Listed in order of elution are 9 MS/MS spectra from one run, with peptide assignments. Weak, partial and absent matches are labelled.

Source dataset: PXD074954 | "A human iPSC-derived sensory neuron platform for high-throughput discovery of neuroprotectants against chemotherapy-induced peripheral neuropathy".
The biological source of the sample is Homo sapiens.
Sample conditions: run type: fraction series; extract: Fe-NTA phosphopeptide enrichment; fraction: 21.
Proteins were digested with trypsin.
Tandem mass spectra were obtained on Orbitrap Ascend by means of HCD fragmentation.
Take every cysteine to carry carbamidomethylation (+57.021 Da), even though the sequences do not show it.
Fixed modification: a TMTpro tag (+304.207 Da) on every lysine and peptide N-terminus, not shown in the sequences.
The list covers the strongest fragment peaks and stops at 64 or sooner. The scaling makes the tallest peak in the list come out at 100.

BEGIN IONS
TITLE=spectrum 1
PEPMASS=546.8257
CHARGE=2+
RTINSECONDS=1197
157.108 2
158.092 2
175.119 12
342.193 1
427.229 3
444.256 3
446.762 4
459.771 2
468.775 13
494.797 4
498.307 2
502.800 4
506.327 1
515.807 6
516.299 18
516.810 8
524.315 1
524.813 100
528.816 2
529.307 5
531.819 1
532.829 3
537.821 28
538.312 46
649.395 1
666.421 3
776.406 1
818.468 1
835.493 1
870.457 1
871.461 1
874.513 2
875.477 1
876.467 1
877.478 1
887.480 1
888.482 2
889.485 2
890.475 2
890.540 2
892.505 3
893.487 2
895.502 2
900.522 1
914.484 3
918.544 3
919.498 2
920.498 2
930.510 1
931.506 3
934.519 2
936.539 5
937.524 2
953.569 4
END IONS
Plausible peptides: no confident match

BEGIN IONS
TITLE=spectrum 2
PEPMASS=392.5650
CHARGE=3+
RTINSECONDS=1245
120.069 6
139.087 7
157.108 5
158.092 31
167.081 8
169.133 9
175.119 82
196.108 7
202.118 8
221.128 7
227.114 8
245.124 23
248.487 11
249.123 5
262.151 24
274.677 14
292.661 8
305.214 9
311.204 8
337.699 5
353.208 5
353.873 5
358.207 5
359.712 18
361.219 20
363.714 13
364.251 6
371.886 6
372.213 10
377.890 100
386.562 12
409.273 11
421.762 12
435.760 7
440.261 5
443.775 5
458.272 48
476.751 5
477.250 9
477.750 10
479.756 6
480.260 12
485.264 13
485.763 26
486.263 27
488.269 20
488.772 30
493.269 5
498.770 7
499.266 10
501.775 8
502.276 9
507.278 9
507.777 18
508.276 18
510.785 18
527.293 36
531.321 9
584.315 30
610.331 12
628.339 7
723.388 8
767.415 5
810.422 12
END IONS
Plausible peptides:
* SRTS[-18.0106]PVSR (prob. 85%)
* SRT[-18.0106]SPVSR (prob. 5%)
Positional isomers that this scan does not fully resolve.
Calculated mass: 1174.6743 Da
Error: -1.0 ppm
Order taken from the database: S1-R2
Fragment ions, assuming the first:
y1-H2O	157.108
y1-NH3	158.092
y1	175.119
y4-NH3++	221.128
y2-NH3	245.124
y2	262.151
b2++	274.677
whole tag	305.214
b4++	359.712
y3	361.219
a1	364.251
p-H2O+++	386.562
y4-H2O	440.261
y4	458.272
y5	527.293
b2-NH3	531.321
y6-H2O	610.331
y6	628.339
y7-NH3	767.415

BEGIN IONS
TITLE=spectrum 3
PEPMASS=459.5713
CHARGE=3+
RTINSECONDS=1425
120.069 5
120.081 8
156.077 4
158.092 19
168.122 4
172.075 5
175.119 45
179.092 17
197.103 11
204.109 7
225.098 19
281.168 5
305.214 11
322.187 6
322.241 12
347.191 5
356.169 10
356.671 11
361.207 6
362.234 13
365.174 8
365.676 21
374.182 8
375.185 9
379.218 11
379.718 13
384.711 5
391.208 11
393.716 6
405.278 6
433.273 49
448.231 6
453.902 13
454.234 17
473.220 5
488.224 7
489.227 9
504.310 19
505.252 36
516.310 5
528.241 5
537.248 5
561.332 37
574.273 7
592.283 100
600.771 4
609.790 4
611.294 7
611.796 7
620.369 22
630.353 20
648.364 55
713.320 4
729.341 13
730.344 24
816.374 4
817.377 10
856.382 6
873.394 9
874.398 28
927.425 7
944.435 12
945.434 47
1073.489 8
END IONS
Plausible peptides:
* QAGSHSNS[-18.0106]FR (prob. 90%)
Calculated mass: 1375.6918 Da
Error: +0.2 ppm
Order taken from the database: none
Fragment ions:
immonium F	120.081
y1-NH3	158.092
y1	175.119
internal SH-CO	197.103
internal SH	225.098
whole tag	305.214
y2	322.187
y6-H2O++	356.169
y6++	365.174
y3-NH3	374.182
y3	391.208
a1	405.278
b1	433.273
y4-NH3	488.224
b2	504.310
y4	505.252
b3	561.332
y5-H2O	574.273
y5	592.283
a4	620.369
b4-H2O	630.353
b4	648.364
y6	729.341
y7	816.374
y8	873.394
y9	944.435

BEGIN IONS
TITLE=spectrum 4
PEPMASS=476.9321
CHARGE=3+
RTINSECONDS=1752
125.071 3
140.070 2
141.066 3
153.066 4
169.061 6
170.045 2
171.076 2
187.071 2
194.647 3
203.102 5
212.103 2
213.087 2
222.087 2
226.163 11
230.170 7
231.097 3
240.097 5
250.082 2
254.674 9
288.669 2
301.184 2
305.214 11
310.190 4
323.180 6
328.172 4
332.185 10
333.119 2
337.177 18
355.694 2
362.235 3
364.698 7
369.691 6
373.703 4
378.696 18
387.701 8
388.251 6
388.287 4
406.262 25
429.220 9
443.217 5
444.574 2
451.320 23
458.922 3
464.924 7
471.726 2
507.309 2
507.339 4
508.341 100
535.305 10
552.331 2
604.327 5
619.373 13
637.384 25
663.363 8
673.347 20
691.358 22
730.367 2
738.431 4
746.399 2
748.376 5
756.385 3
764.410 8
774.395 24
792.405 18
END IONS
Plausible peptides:
* TES[-18.0106]STEGK (prob. 60%)
* TESS[-18.0106]TEGK (prob. 30%)
Positional isomers that this scan does not fully resolve.
Fragment ions, assuming the first:
internal EG-H2O	169.061
internal EG	187.071
internal TE-CO	203.102
internal TE-H2O	213.087
y1++	226.163
internal TE	231.097
y2++	254.674
whole tag	305.214
y3-H2O++	310.190
b1	406.262
y1	451.320
a2	507.309
y2	508.341
b2	535.305
b3	604.327
y3-H2O	619.373
y3	637.384
a4	663.363
b4-H2O	673.347
b4	691.358
y4	738.431
a5	764.410
b5-H2O	774.395
b5	792.405

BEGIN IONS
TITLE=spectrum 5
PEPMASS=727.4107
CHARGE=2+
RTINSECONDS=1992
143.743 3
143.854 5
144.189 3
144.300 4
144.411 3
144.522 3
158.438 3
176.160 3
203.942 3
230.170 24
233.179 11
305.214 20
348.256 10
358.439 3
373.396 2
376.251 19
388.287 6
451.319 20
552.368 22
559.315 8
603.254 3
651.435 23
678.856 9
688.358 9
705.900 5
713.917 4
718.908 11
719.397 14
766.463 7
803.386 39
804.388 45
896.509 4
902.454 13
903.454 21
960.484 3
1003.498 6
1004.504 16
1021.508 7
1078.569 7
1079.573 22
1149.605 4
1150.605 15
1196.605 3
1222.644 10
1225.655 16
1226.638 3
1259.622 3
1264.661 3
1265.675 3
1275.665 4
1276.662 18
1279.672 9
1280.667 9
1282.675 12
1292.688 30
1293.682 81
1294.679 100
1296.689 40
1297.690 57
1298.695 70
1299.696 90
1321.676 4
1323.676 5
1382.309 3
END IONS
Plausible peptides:
* AS[-18.0106]NEDVTK (prob. 85%)
Calculated mass: 1452.8070 Da
Error: -0.1 ppm
Order taken from the database: S2-N3
Fragment ions:
whole tag	305.214
a1	348.256
b1	376.251
y1	451.319
y2	552.368
b3	559.315
y3	651.435
b4	688.358
y4	766.463
b5	803.386
b6	902.454
b7	1003.498
y7	1078.569

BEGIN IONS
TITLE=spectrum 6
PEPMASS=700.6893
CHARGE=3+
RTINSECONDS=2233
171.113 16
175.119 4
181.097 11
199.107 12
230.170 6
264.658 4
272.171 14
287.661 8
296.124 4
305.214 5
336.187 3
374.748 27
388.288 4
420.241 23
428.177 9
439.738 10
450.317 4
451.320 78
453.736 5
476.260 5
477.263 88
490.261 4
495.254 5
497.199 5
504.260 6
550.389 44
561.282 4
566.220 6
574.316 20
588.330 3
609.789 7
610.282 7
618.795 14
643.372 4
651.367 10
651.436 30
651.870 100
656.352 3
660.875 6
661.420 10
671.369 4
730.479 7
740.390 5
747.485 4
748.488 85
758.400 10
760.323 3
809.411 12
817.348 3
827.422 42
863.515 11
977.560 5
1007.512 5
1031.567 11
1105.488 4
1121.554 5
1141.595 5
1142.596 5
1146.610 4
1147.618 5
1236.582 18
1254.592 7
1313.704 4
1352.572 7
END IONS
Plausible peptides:
* DGPPSS[+79.9663]PTNDPTVK (prob. 98%)
Calculated mass: 2099.0433 Da
Error: +1.3 ppm
Peptide ends: one end was not made by the enzyme
Order taken from the database: P7-T8
Fragment ions:
internal PT-CO	171.113
internal PT-H2O	181.097
internal PT	199.107
whole tag	305.214
y4++	374.748
b1	420.241
internal PTND	428.177
y1	451.320
b2	477.263
y2	550.389
b3	574.316
y8++	588.330
a4	643.372
y3	651.436
b4	671.369
y4-H2O	730.479
b5-H2O	740.390
y4	748.488
b5	758.400
b6-H3PO4	827.422
y5	863.515
y6	977.560
b8-H2O	1105.488
b10-H3PO4	1254.592
b10	1352.572

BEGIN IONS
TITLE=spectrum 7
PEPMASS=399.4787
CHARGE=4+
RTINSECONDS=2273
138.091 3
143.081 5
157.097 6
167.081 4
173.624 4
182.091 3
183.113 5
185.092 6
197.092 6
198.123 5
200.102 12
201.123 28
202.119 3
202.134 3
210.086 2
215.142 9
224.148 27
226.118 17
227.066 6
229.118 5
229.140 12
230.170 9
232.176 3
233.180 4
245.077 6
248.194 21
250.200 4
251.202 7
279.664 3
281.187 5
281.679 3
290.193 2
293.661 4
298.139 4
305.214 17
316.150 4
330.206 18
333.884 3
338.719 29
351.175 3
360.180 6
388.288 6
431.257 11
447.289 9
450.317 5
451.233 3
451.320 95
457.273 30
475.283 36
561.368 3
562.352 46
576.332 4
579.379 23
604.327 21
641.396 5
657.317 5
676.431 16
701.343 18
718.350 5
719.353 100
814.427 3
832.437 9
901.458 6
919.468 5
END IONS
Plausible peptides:
* S[-18.0106]TEDLSPQK (prob. 60%)
* ST[-18.0106]EDLSPQK (prob. 30%)
Positional isomers that this scan does not fully resolve.
Fragment ions, assuming the first:
internal SP-CO	157.097
internal SP-H2O	167.081
internal LS-H2O	183.113
internal SP	185.092
internal PQ-CO	198.123
internal LS	201.123
internal PQ	226.118
internal ED-H2O	227.066
internal DL	229.118
internal ED	245.077
y2-NH3++	281.679
y2++	290.193
internal DLS-H2O	298.139
whole tag	305.214
internal DLS	316.150
y3-NH3++	330.206
y3++	338.719
a2	447.289
y1	451.320
b2-H2O	457.273
b2	475.283
y2-H2O	561.368
y2-NH3	562.352
a3	576.332
y2	579.379
b3	604.327
y3	676.431
b4-H2O	701.343
b4	719.353
b5-H2O	814.427
b5	832.437
b6-H2O	901.458
b6	919.468

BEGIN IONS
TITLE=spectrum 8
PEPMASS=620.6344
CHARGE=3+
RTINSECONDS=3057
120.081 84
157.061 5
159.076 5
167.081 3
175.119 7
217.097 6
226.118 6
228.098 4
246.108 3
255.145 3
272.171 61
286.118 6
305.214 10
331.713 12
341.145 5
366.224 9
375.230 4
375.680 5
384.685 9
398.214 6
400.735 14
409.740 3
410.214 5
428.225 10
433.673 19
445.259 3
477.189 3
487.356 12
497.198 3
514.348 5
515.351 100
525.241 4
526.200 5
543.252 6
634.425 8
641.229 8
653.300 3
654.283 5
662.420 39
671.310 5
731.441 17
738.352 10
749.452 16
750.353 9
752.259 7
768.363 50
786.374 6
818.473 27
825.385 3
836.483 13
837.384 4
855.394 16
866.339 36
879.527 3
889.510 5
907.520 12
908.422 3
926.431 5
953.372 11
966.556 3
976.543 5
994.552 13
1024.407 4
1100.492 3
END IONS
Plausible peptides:
* PLFSSASPQDSS[+79.9663]PR (prob. 90%)
* PLFSSASPQDS[+79.9663]SPR (prob. 5%)
Positional isomers that this scan does not fully resolve.
Calculated mass: 1858.8787 Da
Error: +1.4 ppm
Order taken from the database: P1-L2, P8-Q9, S11-S12
Fragment ions, assuming the first:
immonium F	120.081
internal SA	159.076
y1	175.119
internal PQ	226.118
internal SSA-H2O	228.098
internal SSA	246.108
y2-NH3	255.145
y2	272.171
whole tag	305.214
internal PQD	341.145
y7-H3PO4++	384.685
y4-H3PO4	428.225
y7++	433.673
y8++	477.189
a2	487.356
b2	515.351
y4	526.200
y5-H3PO4	543.252
a3	634.425
y5	641.229
b3	662.420
y6-H3PO4	671.310
b4-H2O	731.441
b4	749.452
y6-NH3	752.259
y7-H3PO4	768.363
b5-H2O	818.473
b5	836.483
y8-H3PO4	855.394
y7	866.339
a6	879.527
b6-H2O	889.510
b6	907.520
y9-H3PO4	926.431
y8	953.372
a7	966.556
b7-H2O	976.543
b7	994.552
y9	1024.407
y11-H3PO4	1100.492

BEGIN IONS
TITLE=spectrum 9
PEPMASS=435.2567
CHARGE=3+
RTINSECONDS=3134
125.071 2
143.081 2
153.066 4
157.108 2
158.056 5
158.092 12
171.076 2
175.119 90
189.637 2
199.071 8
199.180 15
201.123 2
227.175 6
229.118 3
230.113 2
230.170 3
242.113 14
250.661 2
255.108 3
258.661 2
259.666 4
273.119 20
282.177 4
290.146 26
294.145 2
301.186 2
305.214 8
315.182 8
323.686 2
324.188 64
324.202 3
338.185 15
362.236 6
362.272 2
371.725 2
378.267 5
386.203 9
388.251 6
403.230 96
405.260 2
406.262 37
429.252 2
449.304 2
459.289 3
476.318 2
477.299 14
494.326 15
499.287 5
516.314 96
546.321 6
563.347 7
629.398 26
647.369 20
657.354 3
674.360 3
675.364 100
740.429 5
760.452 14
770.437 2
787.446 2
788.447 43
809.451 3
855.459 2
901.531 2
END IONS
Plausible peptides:
* TAS[-18.0106]ELLLDR (prob. 85%)
Calculated mass: 1302.7468 Da
Error: +1.1 ppm
Order taken from the database: none
Fragment ions:
y1-H2O	157.108
y1-NH3	158.092
internal S[-18.0106]E-CO	171.076
y1	175.119
internal S[-18.0106]E	199.071
internal LL-CO	199.180
internal LD-CO	201.123
internal LL	227.175
internal LD	229.118
y4++	258.661
y2-NH3	273.119
y2	290.146
whole tag	305.214
a1	378.267
y3-NH3	386.203
y3	403.230
b1	406.262
p-H2O+++	429.252
a2	449.304
b2-H2O	459.289
b2	477.299
y4-NH3	499.287
y4	516.314
b3	546.321
y5	629.398
a4	647.369
b4-H2O	657.354
b4	675.364
y6-H2O	740.429
a5	760.452
b5-H2O	770.437
b5	788.447
y7-H2O	809.451
b6	901.531